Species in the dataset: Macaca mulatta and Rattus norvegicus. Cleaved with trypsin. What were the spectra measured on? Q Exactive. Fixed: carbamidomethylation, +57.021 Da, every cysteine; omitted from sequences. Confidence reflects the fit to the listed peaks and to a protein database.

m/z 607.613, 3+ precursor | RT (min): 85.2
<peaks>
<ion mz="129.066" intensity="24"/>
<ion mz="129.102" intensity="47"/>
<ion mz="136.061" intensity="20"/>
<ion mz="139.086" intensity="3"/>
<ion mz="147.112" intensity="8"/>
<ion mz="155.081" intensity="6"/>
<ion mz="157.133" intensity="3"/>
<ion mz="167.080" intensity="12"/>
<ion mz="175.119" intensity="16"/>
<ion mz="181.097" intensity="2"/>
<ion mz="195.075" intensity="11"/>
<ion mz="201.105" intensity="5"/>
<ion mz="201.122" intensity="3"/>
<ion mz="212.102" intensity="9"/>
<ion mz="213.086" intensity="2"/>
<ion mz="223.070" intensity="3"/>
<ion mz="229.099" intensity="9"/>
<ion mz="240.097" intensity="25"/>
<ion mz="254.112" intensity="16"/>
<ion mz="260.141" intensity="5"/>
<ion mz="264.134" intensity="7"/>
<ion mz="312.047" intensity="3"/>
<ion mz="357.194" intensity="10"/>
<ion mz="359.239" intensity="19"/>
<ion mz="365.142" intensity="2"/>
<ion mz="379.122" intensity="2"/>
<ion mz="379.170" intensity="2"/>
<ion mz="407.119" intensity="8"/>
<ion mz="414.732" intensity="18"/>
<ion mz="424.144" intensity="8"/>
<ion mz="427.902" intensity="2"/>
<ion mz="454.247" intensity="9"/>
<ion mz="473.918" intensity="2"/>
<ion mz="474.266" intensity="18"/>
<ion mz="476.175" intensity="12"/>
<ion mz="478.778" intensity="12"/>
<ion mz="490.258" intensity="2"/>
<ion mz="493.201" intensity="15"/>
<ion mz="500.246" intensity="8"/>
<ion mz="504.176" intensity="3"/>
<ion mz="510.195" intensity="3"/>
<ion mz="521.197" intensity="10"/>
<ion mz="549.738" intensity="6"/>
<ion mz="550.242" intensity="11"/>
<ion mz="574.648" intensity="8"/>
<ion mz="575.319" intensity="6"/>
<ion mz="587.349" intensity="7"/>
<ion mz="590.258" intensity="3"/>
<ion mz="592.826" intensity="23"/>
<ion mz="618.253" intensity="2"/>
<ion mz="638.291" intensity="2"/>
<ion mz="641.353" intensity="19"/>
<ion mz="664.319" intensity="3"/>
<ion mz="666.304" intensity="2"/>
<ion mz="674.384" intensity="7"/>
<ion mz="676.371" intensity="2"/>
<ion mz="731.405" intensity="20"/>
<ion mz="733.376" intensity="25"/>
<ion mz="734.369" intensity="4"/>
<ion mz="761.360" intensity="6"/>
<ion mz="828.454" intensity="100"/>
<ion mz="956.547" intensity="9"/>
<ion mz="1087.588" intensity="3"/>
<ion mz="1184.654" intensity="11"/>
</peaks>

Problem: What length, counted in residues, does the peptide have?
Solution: It has 16 residues.

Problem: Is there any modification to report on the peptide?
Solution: Yes. To be listed: phosphorylation on S4.

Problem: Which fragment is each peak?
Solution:
y1 +R: 175.119
y3 +AI: 359.239
y4 +D: 474.266
y5 +L: 587.349
y6 +S: 674.384
y7 +G: 731.405
y8 +P: 828.454
y8 2+: 414.732
y9 +K: 956.547
y9 2+: 478.778
y10 +M: 1087.588
y11 +P: 1184.654
y11 2+: 592.826
y12 2+ +P: 641.353
y7-H2O 2+: 357.194
y14-H3PO4 2+: 733.376
b2-H2O: 240.097
int PG: 155.081
int PM-CO: 201.105
int SL: 201.122
int PM: 229.099
int MK: 260.141
int PPMK: 454.247

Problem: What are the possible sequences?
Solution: EQDS[Phospho]PPMKPGSLDAIR (confidence 99%)